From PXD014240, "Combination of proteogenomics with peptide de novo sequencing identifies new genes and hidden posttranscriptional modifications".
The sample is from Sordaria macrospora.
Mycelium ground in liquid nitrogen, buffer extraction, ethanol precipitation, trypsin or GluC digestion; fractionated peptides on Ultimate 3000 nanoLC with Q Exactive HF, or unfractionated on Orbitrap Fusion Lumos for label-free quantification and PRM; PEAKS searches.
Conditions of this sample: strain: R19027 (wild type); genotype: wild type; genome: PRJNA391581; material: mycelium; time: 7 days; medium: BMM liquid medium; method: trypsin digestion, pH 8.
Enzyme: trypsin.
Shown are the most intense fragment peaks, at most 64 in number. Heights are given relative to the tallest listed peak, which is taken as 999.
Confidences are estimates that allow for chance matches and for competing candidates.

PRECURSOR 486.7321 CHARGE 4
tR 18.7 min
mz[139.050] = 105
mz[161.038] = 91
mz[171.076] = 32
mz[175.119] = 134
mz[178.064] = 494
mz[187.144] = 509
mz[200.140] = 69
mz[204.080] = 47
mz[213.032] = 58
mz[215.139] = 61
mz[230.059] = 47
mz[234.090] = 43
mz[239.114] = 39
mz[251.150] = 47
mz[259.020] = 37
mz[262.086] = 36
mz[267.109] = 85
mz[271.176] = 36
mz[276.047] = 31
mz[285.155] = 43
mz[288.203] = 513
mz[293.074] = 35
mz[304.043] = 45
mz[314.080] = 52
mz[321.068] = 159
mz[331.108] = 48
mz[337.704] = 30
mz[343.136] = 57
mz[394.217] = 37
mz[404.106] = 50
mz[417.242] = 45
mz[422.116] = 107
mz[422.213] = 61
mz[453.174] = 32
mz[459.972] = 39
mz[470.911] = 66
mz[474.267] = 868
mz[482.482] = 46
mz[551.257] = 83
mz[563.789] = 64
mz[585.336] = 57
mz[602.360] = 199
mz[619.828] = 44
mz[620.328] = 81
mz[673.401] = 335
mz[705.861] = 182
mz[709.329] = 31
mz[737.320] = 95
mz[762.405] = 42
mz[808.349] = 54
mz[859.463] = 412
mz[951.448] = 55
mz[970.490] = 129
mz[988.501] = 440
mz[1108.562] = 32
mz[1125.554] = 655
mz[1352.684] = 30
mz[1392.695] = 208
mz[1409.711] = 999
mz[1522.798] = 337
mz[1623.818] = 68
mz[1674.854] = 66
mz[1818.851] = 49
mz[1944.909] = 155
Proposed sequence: C[+57.0215]C[+57.0215]TLGNLHEGEAKGEIR
How sure: 0.99
PTMs: carbamidomethylation on C1 and carbamidomethylation on C2
Calculated mass: 1942.8989 Da
Intensity explained: 74%
Bonds covered: 14 of 16
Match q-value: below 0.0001
Organism: Sordaria macrospora
Peaks accounted for: 175.119 y1 +R | 288.203 y2 +I | 417.242 y3 +E | 474.267 y4 +G | 602.360 y5 +K | 673.401 y6 +A | 859.463 y8 +GE | 988.501 y9 +E | 1125.554 y10 +H | 619.828 y11²⁺ +L | 1352.684 y12 +N | 1409.711 y13 +G | 1522.798 y14 +L | 321.068 b2 +C[+57.0215]C[+57.0215] | 422.116 b3 +T | 271.176 y2-NH3 | 585.336 y5-NH3 | 970.490 y9-H2O | 1392.695 y13-NH3 | 404.106 b3-H2O | 293.074 a2 | 482.482 p-NH3⁴⁺ | 187.144 int(TL-CO) | 200.140 int(AK) | 215.139 int(TL) | 234.090 int(C[+57.0215]T-CO) | 239.114 int(HE-CO) | 251.150 int(LH) | 262.086 int(C[+57.0215]T) | 267.109 int(HE) | 285.155 int(LGN) | 422.213 int(GNLH) | 453.174 int(HEGE)